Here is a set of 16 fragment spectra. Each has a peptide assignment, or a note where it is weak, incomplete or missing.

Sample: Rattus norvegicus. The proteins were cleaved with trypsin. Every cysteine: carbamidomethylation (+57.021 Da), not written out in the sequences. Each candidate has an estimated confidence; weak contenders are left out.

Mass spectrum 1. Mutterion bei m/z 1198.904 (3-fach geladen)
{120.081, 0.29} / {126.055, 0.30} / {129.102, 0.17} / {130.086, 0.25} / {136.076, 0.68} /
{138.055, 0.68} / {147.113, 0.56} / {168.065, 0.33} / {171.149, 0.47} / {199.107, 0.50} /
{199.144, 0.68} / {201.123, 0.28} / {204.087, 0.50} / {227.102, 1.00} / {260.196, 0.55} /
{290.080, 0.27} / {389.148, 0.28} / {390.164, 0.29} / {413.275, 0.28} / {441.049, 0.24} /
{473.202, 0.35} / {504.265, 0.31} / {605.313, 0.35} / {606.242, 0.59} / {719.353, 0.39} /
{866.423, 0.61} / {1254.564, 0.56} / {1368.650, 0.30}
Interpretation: VVLTYSTEASDLETPEYTDLICEVFNTEDLK
Estimated confidence: 90%
Chemical formula: C158H244N34O59S
Monoisotopic mass: 3593.6859 Da
From protein: Histidine-rich glycoprotein (Hrg, Q99PS8)
Annotation: [(227.102, "internal PE"), (136.076, "imm Y"), (199.144, "b2"), (866.423, "y7"), (606.242, "internal PEYTD"), (1254.564, "y10"), (147.113, "y1"), (260.196, "y2"), (199.107, "internal TP"), (171.149, "a2"), (719.353, "y6"), (605.313, "y5"), (504.265, "y4"), (390.164, "internal PEY"), (120.081, "imm F"), (413.275, "b4"), (389.148, "internal CEV"), (290.080, "internal CE"), (130.086, "y1-NH3"), (129.102, "y1-H2O")]

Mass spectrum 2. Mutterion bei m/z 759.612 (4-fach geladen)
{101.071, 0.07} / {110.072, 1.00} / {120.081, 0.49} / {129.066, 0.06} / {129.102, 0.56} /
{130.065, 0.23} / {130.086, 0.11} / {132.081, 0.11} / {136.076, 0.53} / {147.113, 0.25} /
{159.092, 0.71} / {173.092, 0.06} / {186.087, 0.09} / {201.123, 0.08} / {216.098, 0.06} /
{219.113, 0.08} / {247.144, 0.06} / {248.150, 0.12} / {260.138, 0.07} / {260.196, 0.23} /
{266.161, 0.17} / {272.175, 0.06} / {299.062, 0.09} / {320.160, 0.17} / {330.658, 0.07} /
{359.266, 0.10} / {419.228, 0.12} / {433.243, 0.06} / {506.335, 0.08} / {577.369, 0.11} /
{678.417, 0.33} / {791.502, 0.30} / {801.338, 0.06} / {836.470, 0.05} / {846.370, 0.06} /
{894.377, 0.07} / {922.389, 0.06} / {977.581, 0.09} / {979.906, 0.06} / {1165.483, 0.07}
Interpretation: HKDGSYSAFGDHNGQGQGNTWLTAFVLK
Estimated confidence: 90%
Chemical formula: C135H195N39O42
Monoisotopic mass: 3034.4322 Da
Annotation: [(110.072, "imm H"), (159.092, "imm W"), (129.102, "y1-H2O"), (136.076, "imm Y"), (120.081, "imm F"), (678.417, "y6"), (791.502, "y7"), (147.113, "y1"), (260.196, "y2"), (320.160, "internal TAF"), (266.161, "b2"), (419.228, "internal TAFV"), (248.150, "b2-H2O"), (577.369, "y5"), (130.086, "y1-NH3"), (359.266, "y3"), (977.581, "y8"), (186.087, "internal GQ"), (506.335, "y4"), (219.113, "internal AF"), (101.071, "imm Q"), (1165.483, "b11"), (173.092, "internal TA"), (247.144, "internal FV"), (801.338, "b15 2+"), (922.389, "b18 2+"), (433.243, "internal LTAF"), (216.098, "internal NT"), (846.370, "b8")]

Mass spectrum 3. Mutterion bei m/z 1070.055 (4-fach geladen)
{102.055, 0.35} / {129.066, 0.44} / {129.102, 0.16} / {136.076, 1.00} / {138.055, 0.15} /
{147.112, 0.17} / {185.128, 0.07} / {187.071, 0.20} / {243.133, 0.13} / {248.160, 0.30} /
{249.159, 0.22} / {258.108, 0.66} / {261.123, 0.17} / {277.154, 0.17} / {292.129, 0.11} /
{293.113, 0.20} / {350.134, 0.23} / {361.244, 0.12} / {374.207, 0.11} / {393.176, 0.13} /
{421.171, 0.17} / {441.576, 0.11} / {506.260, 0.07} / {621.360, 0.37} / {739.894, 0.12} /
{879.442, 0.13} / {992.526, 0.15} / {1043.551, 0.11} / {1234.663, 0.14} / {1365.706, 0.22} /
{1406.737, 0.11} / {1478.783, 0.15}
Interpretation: AGEYLEASYLNLQRPYTVAIAGYALALMNKLEEPYLTK
Estimated confidence: 90%
Chemical formula: C197H306N46O58S
Monoisotopic mass: 4276.2130 Da
From protein: Complement C3 (C3, P01026)
Annotation: [(136.076, "imm Y"), (258.108, "b3"), (129.066, "b2"), (621.360, "y5"), (102.055, "imm E"), (248.160, "y2"), (350.134, "internal GEY"), (1365.706, "y11"), (249.159, "internal YL-CO"), (187.071, "internal GE"), (293.113, "internal EY"), (277.154, "internal YL"), (421.171, "b4"), (147.112, "y1"), (261.123, "internal PY"), (129.102, "y1-H2O"), (1478.783, "y12"), (992.526, "y8"), (1234.663, "y10"), (879.442, "y7"), (393.176, "a4"), (243.133, "internal LE"), (739.894, "y12 2+"), (361.244, "y3"), (374.207, "internal PYL"), (292.129, "internal AGY"), (185.128, "internal AI")]

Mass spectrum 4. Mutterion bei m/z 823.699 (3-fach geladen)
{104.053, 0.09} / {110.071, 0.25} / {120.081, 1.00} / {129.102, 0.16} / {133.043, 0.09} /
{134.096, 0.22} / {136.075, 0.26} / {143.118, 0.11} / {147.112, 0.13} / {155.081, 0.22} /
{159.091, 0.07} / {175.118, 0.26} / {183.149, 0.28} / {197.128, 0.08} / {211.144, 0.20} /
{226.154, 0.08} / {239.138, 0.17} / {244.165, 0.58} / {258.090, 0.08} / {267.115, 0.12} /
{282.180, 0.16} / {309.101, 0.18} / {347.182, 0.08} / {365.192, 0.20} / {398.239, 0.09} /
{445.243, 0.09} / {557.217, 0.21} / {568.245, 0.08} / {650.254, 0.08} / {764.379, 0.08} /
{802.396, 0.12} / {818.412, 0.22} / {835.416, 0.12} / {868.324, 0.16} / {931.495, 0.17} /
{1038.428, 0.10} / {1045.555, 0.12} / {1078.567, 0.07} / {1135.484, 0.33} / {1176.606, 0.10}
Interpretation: MYSINGYTFGSLPGLSMCAEDR
Estimated confidence: 60%
Other contenders: something unlisted (prob. 40%)
Annotation: [(120.081, "imm F"), (1135.484, "y10"), (136.075, "imm Y"), (175.118, "y1"), (868.324, "y7"), (267.115, "a2"), (1038.428, "y9"), (104.053, "imm M"), (133.043, "imm C(cam)"), (650.254, "y5"), (568.245, "y10 2+")]

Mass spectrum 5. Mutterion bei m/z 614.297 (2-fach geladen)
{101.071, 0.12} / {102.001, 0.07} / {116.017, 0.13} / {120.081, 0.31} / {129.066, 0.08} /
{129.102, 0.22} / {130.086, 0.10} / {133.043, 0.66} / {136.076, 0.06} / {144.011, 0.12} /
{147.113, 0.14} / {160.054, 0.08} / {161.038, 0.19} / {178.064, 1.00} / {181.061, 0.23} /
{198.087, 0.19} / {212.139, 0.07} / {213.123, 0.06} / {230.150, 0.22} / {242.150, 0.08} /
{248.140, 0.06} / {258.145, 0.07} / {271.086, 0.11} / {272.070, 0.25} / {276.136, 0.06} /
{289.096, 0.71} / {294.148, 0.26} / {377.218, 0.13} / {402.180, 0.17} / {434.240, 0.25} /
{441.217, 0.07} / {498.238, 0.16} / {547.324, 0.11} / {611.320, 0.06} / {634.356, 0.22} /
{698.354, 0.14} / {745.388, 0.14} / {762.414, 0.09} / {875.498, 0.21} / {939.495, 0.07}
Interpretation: CQLQSLGFM[+15.9949]K
Estimated confidence: 99%
Chemical formula: C52H86N14O16S2
Monoisotopic mass: 1226.5788 Da
Annotation: [(289.096, "b2"), (133.043, "a1"), (120.081, "imm F"), (294.148, "y2"), (272.070, "b2-NH3"), (434.240, "y4-CH4SO"), (129.102, "y1-H2O"), (634.356, "y6-CH4SO"), (230.150, "y2-CH4SO"), (875.498, "y8-CH4SO"), (402.180, "b3"), (498.238, "y4"), (147.113, "y1"), (698.354, "y6"), (377.218, "y3-CH4SO"), (101.071, "imm Q"), (271.086, "b2-H2O"), (547.324, "y5-CH4SO"), (130.086, "y1-NH3"), (762.414, "y7-CH4SO"), (242.150, "internal QL"), (441.217, "y3"), (939.495, "y8"), (258.145, "internal SLG"), (611.320, "y5"), (276.136, "y2-H2O")]

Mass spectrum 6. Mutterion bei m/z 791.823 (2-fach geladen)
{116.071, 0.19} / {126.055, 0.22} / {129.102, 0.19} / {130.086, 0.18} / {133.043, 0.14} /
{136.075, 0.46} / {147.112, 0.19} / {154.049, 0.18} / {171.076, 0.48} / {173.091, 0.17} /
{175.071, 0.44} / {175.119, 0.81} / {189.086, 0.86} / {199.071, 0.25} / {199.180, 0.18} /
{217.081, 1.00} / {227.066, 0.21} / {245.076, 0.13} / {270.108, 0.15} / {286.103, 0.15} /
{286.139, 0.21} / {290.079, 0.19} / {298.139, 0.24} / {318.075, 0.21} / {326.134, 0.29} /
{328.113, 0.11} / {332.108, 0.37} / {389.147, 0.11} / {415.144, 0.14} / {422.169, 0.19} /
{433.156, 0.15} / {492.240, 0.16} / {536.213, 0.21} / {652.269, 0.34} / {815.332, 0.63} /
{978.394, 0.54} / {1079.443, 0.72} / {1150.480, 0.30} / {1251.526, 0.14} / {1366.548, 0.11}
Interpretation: SEDTATYYCTRDT
Estimated confidence: 90%
Chemical formula: C64H95N17O28S
Monoisotopic mass: 1581.6253 Da
Annotation: [(217.081, "b2"), (189.086, "a2"), (1079.443, "y8"), (815.332, "y6"), (978.394, "y7"), (136.075, "imm Y"), (332.108, "b3"), (652.269, "y5"), (1150.480, "y9"), (199.071, "b2-H2O"), (227.066, "internal ED-H2O"), (173.091, "internal TA"), (492.240, "y4"), (433.156, "b4"), (1251.526, "y10"), (415.144, "b4-H2O"), (133.043, "imm C(cam)"), (245.076, "internal ED"), (1366.548, "y11")]

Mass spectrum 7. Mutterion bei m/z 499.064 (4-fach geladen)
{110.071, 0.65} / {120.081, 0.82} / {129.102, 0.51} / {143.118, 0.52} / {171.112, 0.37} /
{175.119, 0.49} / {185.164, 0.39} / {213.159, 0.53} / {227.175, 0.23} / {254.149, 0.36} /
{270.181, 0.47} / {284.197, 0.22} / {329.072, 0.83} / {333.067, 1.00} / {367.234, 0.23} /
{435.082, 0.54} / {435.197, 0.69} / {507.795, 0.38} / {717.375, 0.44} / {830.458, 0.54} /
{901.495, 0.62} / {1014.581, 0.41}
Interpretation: LLGLTLVGLVLALYKNHR
Estimated confidence: 90%
Chemical formula: C94H161N25O22
Monoisotopic mass: 1992.2248 Da
From protein: Serum paraoxonase/arylesterase 1 (Pon1, P55159)
Annotation: [(110.071, "imm H"), (901.495, "y7"), (830.458, "y6"), (175.119, "y1"), (270.181, "internal LVG"), (717.375, "y5"), (1014.581, "y8"), (507.795, "y8 2+"), (227.175, "b2"), (284.197, "b3")]

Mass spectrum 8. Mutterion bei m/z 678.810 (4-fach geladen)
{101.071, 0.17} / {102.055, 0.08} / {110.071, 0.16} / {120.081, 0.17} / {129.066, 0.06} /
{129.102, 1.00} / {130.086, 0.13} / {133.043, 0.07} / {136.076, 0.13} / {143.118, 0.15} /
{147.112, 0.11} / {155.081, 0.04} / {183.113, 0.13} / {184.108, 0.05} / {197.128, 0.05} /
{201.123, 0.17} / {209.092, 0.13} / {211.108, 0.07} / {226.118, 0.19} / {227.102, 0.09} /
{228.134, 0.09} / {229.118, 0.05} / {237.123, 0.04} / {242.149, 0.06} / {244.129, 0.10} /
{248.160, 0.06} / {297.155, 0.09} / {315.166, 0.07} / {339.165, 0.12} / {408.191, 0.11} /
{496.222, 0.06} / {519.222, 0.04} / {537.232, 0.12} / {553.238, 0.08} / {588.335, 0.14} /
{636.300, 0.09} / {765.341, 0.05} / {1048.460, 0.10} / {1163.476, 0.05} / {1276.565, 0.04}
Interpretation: DKAVFGCHETYKLDGPEEVECTK
Estimated confidence: 99%
Chemical formula: C116H178N30O41S2
Monoisotopic mass: 2711.2207 Da
From protein: Beta-2-glycoprotein 1 (Apoh, P26644)
Annotation: [(129.102, "y1-H2O"), (226.118, "b2-H2O"), (120.081, "imm F"), (201.123, "internal LD-CO"), (110.071, "imm H"), (136.076, "imm Y"), (130.086, "y1-NH3"), (537.232, "y4"), (147.112, "y1"), (408.191, "y3"), (1048.460, "y9"), (244.129, "b2"), (297.155, "b3-H2O"), (227.102, "b2-NH3"), (636.300, "y5"), (102.055, "imm E"), (133.043, "imm C(cam)"), (315.166, "b3"), (248.160, "y2"), (496.222, "y8 2+"), (1163.476, "y10"), (765.341, "y6"), (229.118, "internal LD"), (1276.565, "y11"), (519.222, "y4-H2O"), (155.081, "internal GP")]

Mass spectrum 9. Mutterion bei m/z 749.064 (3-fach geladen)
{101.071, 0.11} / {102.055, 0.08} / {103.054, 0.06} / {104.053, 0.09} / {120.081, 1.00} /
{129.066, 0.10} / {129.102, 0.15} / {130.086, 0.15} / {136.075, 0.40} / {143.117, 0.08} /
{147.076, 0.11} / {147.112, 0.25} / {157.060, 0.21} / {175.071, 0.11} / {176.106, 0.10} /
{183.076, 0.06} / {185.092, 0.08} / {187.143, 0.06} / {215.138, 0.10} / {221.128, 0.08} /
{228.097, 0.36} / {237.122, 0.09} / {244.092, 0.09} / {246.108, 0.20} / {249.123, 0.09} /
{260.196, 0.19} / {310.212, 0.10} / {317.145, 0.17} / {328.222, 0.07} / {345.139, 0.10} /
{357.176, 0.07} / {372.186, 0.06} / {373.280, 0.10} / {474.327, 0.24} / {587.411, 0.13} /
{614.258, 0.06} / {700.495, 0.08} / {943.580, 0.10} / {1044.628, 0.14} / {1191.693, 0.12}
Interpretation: SSAAMTTYAGIFTDQLLTLLK
Estimated confidence: 99%
Chemical formula: C101H165N23O32S
Monoisotopic mass: 2244.1712 Da
From protein: Apolipoprotein C-II (Apoc2, G3V8D4)
Annotation: [(120.081, "imm F"), (136.075, "imm Y"), (228.097, "b3-H2O"), (147.112, "y1"), (474.327, "y4"), (157.060, "b2-H2O"), (246.108, "b3"), (260.196, "y2"), (317.145, "b4"), (129.102, "y1-H2O"), (130.086, "y1-NH3"), (1044.628, "y9"), (587.411, "y5"), (1191.693, "y10"), (101.071, "imm Q"), (175.071, "b2"), (147.076, "a2"), (943.580, "y8"), (345.139, "internal TDQ"), (310.212, "internal LLT-H2O"), (215.138, "internal LT"), (129.066, "internal AG"), (373.280, "y3"), (244.092, "internal DQ"), (249.123, "internal FT"), (104.053, "imm M"), (221.128, "internal FT-CO"), (700.495, "y6"), (328.222, "internal LLT"), (357.176, "internal DQL"), (187.143, "y3 2+")]

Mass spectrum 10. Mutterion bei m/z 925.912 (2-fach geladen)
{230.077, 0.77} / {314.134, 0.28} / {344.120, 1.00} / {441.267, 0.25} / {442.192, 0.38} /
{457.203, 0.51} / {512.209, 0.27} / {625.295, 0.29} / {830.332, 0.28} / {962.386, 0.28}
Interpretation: DNNIVFSVPTDQCIDN
Estimated confidence: 90%
Chemical formula: C77H119N21O30S
Monoisotopic mass: 1849.8152 Da
From protein: Neutrophil gelatinase-associated lipocalin (Lcn2, P30152)
Annotation: [(344.120, "b3"), (230.077, "b2"), (457.203, "b4"), (442.192, "internal PTDQ"), (314.134, "internal PTD"), (962.386, "y8")]

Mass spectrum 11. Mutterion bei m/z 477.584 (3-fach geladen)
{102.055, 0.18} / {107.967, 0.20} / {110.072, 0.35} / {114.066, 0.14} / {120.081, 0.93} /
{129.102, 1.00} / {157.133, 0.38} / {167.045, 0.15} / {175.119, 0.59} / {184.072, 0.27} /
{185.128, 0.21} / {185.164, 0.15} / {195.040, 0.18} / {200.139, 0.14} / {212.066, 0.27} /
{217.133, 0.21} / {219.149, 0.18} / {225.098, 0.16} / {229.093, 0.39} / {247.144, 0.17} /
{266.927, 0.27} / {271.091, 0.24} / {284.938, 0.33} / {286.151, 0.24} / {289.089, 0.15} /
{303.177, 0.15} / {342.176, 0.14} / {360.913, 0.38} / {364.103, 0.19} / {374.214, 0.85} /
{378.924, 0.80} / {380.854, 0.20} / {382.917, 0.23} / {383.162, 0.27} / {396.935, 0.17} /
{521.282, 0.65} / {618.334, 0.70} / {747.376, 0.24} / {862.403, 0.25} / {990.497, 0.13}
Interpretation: NNLVKDEPFAQR
Estimated confidence: 99%
Chemical formula: C62H99N19O20
Monoisotopic mass: 1429.7314 Da
Annotation: [(120.081, "imm F"), (374.214, "y3"), (618.334, "y5"), (521.282, "y4"), (175.119, "y1"), (229.093, "b2"), (212.066, "b2-NH3"), (862.403, "y7"), (747.376, "y6"), (286.151, "y2-NH3"), (102.055, "imm E"), (303.177, "y2"), (342.176, "b3"), (990.497, "y8")]

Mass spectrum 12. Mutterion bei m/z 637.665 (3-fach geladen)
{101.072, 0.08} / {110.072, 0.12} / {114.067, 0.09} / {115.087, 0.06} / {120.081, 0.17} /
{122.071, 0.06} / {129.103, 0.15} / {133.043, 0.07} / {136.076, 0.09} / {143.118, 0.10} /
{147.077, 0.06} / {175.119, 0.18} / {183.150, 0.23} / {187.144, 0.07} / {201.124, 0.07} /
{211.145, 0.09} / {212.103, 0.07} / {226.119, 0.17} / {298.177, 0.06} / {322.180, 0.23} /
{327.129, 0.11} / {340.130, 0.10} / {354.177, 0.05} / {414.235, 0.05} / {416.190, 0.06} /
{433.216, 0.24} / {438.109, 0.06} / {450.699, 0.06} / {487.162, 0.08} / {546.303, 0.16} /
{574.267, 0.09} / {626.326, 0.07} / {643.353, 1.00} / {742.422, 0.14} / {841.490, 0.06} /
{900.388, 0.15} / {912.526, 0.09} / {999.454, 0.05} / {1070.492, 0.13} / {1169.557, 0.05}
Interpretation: DKGICPNDVAVVPISGNR
Estimated confidence: 98%
Chemical formula: C80H135N25O27S
Monoisotopic mass: 1909.9680 Da
From protein: Prolactin-inducible protein homolog (Pip, A6IF54)
Annotation: [(643.353, "y6"), (433.216, "y4"), (183.150, "internal PI-CO"), (322.180, "y6 2+"), (175.119, "y1"), (226.119, "b2-H2O"), (546.303, "y5"), (900.388, "b8"), (742.422, "y7"), (1070.492, "b10"), (327.129, "internal PND"), (574.267, "b5"), (912.526, "y9"), (211.145, "internal PI"), (487.162, "internal CPND"), (626.326, "y6-NH3"), (212.103, "internal PN"), (201.124, "internal IS"), (133.043, "imm C(cam)"), (416.190, "y4-NH3"), (841.490, "y8"), (298.177, "internal PIS"), (450.699, "b8 2+"), (1169.557, "b11"), (414.235, "b4"), (999.454, "b9")]

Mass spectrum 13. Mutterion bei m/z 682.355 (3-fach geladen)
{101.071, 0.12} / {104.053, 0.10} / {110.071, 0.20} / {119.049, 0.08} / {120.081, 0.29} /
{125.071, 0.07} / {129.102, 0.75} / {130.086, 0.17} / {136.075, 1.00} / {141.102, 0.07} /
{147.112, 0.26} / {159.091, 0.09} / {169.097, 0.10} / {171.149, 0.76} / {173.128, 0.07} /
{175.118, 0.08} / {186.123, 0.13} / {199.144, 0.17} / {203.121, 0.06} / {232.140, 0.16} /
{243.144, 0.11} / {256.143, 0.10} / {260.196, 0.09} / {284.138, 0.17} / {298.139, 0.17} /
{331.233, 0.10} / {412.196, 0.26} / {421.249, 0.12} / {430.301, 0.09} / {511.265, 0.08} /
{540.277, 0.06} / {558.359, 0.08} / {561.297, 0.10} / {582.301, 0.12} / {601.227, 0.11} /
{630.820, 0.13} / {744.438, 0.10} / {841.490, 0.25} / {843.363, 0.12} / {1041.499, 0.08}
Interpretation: VVGGKPAEMGDYPWQVAIK
Estimated confidence: 99%
Chemical formula: C94H145N23O26S
Monoisotopic mass: 2044.0452 Da
From protein: Complement factor I (Cfi, Q9WUW3)
Annotation: [(136.075, "imm Y"), (171.149, "a2"), (129.102, "y1-H2O"), (412.196, "internal PWQ"), (147.112, "y1"), (841.490, "y7"), (284.138, "internal PW"), (130.086, "y1-NH3"), (199.144, "b2"), (298.139, "internal PAE"), (186.123, "internal GK"), (421.249, "y7 2+"), (582.301, "internal PWQVA"), (101.071, "imm Q"), (243.144, "internal GGK"), (601.227, "internal PAEMGD"), (169.097, "internal PA"), (331.233, "y3"), (104.053, "imm M"), (256.143, "internal PW-CO"), (744.438, "y6"), (260.196, "y2"), (159.091, "imm W"), (430.301, "y4"), (511.265, "internal PWQV"), (558.359, "y5"), (1041.499, "b11"), (141.102, "internal PA-CO")]

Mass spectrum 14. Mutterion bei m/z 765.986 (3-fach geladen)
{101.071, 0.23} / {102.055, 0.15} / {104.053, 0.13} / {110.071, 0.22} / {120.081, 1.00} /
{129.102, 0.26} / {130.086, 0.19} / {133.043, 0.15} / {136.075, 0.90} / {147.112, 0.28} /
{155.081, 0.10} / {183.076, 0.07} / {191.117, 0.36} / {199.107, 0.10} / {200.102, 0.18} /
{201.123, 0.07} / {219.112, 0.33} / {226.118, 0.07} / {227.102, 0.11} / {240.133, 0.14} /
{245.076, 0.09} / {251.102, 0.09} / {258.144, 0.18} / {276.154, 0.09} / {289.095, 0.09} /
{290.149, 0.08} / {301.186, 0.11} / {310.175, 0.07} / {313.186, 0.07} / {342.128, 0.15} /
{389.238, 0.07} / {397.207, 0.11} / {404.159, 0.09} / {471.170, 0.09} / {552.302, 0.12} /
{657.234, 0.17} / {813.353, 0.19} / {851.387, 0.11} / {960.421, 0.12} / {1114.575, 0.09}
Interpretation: ISGMQPEDEADYFCQQSYK
Estimated confidence: 90%
Chemical formula: C98H142N24O36S2
Monoisotopic mass: 2294.9460 Da
From protein: Ig-like domain-containing protein (A0ABK0LQ52)
Annotation: [(120.081, "imm F"), (136.075, "imm Y"), (147.112, "y1"), (129.102, "y1-H2O"), (101.071, "imm Q"), (130.086, "y1-NH3"), (813.353, "y6"), (258.144, "b3"), (657.234, "internal PEDEAD"), (133.043, "imm C(cam)"), (342.128, "internal PED"), (102.055, "imm E"), (240.133, "b3-H2O"), (104.053, "imm M"), (960.421, "y7"), (397.207, "y3"), (227.102, "internal PE"), (199.107, "y3 2+"), (251.102, "internal SY"), (471.170, "internal YFC"), (245.076, "internal ED"), (289.095, "internal CQ"), (404.159, "internal SGMQ"), (201.123, "b2"), (226.118, "internal QP"), (310.175, "y2")]

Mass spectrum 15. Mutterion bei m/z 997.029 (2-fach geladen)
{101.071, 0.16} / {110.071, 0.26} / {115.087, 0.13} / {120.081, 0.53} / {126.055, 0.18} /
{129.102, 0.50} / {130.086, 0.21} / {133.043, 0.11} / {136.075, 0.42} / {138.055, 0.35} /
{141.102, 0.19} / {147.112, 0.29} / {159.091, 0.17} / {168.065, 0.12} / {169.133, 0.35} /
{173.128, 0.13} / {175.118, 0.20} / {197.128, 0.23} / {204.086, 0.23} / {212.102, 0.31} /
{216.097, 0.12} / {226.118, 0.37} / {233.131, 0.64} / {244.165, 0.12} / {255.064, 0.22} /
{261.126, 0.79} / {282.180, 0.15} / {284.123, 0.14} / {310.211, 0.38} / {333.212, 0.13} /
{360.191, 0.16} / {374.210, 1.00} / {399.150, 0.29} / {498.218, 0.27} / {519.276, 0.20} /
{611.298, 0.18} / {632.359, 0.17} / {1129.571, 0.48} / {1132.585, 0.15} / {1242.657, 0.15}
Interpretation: M[+15.9949]LIYTILPDGEVIADSVK
Estimated confidence: 90%
Chemical formula: C90H149N19O29S
Monoisotopic mass: 1992.0489 Da
Annotation: [(374.210, "b3"), (261.126, "b2"), (233.131, "a2"), (129.102, "y1-H2O"), (1129.571, "y11"), (136.075, "imm Y"), (310.211, "b3-CH4SO"), (147.112, "y1"), (399.150, "internal PDGE"), (498.218, "internal PDGEV"), (197.128, "b2-CH4SO"), (130.086, "y1-NH3"), (519.276, "y5"), (611.298, "internal PDGEVI"), (632.359, "y6"), (1242.657, "y12"), (333.212, "y3")]

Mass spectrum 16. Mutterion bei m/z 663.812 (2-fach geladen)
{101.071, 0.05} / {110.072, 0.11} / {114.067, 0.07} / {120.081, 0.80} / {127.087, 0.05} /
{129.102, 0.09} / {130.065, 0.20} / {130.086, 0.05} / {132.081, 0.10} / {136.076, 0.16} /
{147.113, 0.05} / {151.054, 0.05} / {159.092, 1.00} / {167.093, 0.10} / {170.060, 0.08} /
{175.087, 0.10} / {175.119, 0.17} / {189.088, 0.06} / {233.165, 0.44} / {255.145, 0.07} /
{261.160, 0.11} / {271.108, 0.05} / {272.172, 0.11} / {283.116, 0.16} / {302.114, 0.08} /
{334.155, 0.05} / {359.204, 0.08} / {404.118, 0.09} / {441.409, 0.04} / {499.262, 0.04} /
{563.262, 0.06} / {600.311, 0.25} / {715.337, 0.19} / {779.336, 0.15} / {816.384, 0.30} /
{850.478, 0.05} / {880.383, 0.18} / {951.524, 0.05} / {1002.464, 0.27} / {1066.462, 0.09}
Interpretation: LFWTDTGM[+15.9949]SPR
Estimated confidence: 99%
Chemical formula: C59H87N15O18S
Monoisotopic mass: 1325.6074 Da
From protein: Pro-epidermal growth factor (Egf, P07522)
Annotation: [(159.092, "imm W"), (120.081, "imm F"), (233.165, "a2"), (816.384, "y8-CH4SO"), (1002.464, "y9-CH4SO"), (600.311, "y6-CH4SO"), (715.337, "y7-CH4SO"), (880.383, "y8"), (175.119, "y1"), (779.336, "y7"), (272.172, "y2"), (261.160, "b2"), (1066.462, "y9"), (359.204, "y3"), (255.145, "y2-NH3"), (563.262, "y5"), (334.155, "internal FW"), (499.262, "y5-CH4SO")]